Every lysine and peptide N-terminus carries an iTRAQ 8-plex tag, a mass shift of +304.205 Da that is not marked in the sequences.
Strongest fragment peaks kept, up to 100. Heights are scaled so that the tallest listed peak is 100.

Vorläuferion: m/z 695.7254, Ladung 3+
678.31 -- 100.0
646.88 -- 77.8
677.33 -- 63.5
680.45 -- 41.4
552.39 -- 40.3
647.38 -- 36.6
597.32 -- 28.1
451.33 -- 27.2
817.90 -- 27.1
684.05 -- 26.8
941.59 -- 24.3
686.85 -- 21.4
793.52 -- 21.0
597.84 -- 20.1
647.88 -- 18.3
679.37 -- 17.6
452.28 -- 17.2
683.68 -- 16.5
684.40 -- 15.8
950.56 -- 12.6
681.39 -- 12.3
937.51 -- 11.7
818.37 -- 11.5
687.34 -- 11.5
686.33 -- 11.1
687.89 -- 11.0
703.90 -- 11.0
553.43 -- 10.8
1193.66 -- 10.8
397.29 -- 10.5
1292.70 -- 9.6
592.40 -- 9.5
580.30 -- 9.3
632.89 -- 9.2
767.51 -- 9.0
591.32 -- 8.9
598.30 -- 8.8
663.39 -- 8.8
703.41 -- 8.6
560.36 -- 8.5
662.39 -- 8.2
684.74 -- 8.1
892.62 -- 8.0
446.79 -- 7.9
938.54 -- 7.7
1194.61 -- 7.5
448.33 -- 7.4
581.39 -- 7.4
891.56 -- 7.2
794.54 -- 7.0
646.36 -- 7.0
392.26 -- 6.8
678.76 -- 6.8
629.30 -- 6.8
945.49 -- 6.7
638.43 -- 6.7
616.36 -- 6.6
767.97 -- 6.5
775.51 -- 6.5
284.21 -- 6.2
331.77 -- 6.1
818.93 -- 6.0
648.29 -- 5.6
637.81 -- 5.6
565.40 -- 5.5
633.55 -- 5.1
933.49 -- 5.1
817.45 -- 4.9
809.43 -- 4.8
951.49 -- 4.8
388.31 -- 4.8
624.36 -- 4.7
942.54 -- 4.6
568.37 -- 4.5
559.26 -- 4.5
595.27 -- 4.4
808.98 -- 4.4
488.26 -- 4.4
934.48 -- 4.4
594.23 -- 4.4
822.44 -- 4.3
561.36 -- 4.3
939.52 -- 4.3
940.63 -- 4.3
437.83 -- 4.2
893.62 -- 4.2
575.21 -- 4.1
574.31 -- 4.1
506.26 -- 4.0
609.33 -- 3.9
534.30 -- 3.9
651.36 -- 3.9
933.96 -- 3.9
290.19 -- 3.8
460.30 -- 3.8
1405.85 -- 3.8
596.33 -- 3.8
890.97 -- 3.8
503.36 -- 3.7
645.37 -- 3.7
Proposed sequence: FLEQQN(deam)QVLQTK
Certainty: 55%
Competing matches: FLEQQNQ(deam)VLQTK, 35%; FLEQQ(deam)NQVLQTK, 10%
Measured neutral mass: 2084.154 Da
Labelled peaks under the best match:
b8 2+: 646.88
y3: 680.45
y2: 552.39
b7 2+: 597.32
y1: 451.33
y4: 793.52
b5: 950.56
y3 M+1: 681.39
b11 2+: 818.37
y2 M+1: 553.43
b7: 1193.66
y4 2+: 397.29
b8: 1292.70
b10 2+: 767.51
y3-NH3: 663.39
b9 2+: 703.41
y3-H2O: 662.39
y5: 892.62
y5 2+: 446.79
b7 M+1: 1194.61
y4 M+1: 794.54
y4-H2O: 775.51
b2: 565.40
b5-NH3: 933.49
y11 2+: 817.45
b5 M+1: 951.49
y7 2+: 568.37
b4: 822.44
y5 M+1: 893.62
b9: 1405.85

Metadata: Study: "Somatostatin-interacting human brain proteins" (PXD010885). The sample under study is from Homo sapiens. Affinity capture interactome study identifying human brain proteins that bind somatostatin. Biotinylated SST28, SST14 and a truncated control peptide (SST14Δ7–10) were used as baits on streptavidin beads with frontal lobe extracts from three non-dementia brains; eluates were iTRAQ 8-plex labelled and pooled for relative quantitation. Protease: trypsin. Fragment spectra were generated by CID and measured on Orbitrap Fusion ETD. The fragment scans are low resolution (about ±0.5 m/z).